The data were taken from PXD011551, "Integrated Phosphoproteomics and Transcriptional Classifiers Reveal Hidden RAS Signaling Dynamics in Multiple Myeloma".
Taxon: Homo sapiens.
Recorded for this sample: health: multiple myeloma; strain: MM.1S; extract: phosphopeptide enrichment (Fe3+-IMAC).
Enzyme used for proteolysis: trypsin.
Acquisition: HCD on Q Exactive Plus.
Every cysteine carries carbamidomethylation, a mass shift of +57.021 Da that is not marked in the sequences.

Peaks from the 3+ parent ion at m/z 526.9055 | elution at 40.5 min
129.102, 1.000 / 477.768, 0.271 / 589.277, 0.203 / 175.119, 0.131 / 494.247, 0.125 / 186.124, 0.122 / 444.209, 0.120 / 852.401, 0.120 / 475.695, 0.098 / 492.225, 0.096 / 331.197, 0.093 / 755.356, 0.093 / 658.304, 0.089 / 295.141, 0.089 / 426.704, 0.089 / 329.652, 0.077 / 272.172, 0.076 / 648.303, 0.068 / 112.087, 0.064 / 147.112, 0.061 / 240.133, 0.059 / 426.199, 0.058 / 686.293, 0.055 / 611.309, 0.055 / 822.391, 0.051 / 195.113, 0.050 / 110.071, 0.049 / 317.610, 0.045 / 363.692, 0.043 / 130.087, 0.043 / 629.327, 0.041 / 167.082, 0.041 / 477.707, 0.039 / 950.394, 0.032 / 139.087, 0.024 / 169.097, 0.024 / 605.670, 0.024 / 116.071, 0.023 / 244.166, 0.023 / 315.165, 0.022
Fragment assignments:
175.119,y1+ +R
492.225,y4+ +GME
589.277,y5+ +P
295.141,y5++
475.695,y8++ +PPS(ph)
186.124,b2+ +GK
629.327,b6+
315.165,b6++
363.692,b7++ +P
658.304,y6-H3PO4+
329.652,y6-H3PO4++
755.356,y7-H3PO4+
852.401,y8-H3PO4+
426.704,y8-H3PO4++
648.303,y12-H3PO4++
169.097,b2-NH3+
611.309,b6-H2O+
494.247,precursor-H3PO4+++
195.113,PP internal
444.209,GEKE internal
112.087,R-NH3 immonium
First choice: GKGEKEPPS(ph)PGMER
Posterior probability: 0.99
Mods: phosphorylation on S9
Elemental formula: C62H104N19O25PS
Mass error: +2.4 ppm
Share of listed intensity explained: 47%
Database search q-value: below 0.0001
Protein's organism: Homo sapiens
Observed mass: 1577.695 Da
Order taken from the database: G1-K2, G3-E6, P8-S9, G11-E13